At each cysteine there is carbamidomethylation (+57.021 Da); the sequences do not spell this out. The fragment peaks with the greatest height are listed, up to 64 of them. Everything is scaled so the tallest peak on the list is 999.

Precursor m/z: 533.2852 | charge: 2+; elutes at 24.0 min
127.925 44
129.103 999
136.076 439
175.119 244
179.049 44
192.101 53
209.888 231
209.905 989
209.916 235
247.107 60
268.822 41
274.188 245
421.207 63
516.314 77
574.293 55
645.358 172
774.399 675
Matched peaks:
175.119	y1 +R
274.188	y2 +V
516.314	y4 +LE
645.358	y5 +E
774.399	y6 +E
421.207	b3 +YKE
136.076	imm. Y
Shortlist:
1. YKEELEVR [99%]
Mods: none | Molecular formula: C47H76N12O16 | Calculated monoisotopic mass: 1064.5502 Da | Precursor mass error: +5.3 ppm | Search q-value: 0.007 | Measured neutral mass: 1064.556 Da | Order not shown by the fragments: Y1-K2, L5-E6

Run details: Organism(s): Macrostomum lignano. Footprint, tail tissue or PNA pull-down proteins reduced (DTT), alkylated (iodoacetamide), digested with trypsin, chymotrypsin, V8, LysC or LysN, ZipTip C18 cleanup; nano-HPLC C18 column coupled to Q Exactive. Sample details: strain: DV1; material: tail tissue; extract: deglycosylated. Digestion protease: trypsin. The spectra come from Q Exactive, and fragmentation was by HCD.